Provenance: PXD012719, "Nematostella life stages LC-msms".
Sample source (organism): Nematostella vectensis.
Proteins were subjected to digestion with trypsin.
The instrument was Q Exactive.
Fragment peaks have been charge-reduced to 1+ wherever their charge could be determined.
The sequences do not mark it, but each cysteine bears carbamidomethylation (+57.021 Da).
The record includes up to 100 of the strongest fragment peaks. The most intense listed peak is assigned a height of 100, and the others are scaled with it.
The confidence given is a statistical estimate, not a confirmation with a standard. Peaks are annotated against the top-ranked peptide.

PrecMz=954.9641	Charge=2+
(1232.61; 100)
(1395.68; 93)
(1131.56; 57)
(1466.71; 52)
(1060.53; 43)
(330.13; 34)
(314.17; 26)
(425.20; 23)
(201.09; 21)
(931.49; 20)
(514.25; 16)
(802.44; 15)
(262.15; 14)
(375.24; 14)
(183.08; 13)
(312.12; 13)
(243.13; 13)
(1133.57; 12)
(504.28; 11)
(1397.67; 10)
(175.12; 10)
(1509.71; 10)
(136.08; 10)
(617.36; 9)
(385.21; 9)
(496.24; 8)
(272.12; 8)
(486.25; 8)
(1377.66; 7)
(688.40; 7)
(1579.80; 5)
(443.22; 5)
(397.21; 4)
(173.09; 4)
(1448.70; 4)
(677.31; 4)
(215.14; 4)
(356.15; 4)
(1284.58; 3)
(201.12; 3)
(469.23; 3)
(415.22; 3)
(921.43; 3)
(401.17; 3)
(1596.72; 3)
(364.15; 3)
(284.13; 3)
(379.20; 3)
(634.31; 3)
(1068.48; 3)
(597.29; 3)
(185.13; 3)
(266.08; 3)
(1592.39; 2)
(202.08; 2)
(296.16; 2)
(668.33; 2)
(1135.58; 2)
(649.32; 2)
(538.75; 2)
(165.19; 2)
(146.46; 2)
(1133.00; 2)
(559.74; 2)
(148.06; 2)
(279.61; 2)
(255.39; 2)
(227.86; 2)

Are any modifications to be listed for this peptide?
No reportable modification.

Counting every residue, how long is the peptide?
It has 17 residues.

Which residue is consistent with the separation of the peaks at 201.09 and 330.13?
The step is 129.04; glutamate (E) has residue mass 129.04 and matches it.

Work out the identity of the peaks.
175.12 [y1 +R]; 262.15 [y2 +S]; 375.24 [y3 +I]; 504.28 [y4 +E]; 617.36 [y5 +L]; 688.40 [y6 +A]; 802.44 [y7 +N]; 931.49 [y8 +E]; 1060.53 [y9 +E]; 1131.56 [y10 +A]; 1232.61 [y11 +T]; 1395.68 [y12 +Y]; 1466.71 [y13 +A]; 1579.80 [y14 +L]; 201.09 [b2 +EA]; 330.13 [b3 +E]; 443.22 [b4 +L]; 514.25 [b5 +A]; 677.31 [b6 +Y]; 1377.66 [y12-H2O]; 1448.70 [y13-H2O]; 183.08 [b2-H2O]; 312.12 [b3-H2O]; 425.20 [b4-H2O]; 496.24 [b5-H2O]; 173.09 [a2]; 415.22 [a4]; 486.25 [a5]; 649.32 [a6]; 185.13 [internal LA]; 201.12 [internal IS]; 215.14 [internal EL-CO]; 243.13 [internal EL]; 314.17 [internal AEL]; 385.21 [internal AELA]; 136.08 [immonium Y]

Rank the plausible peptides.
1) EAELAYTAEENALEISR	99%

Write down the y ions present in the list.
y1, y2, y3, y4, y5, y6, y7, y8, y9, y10, y11, y12, y13 and y14.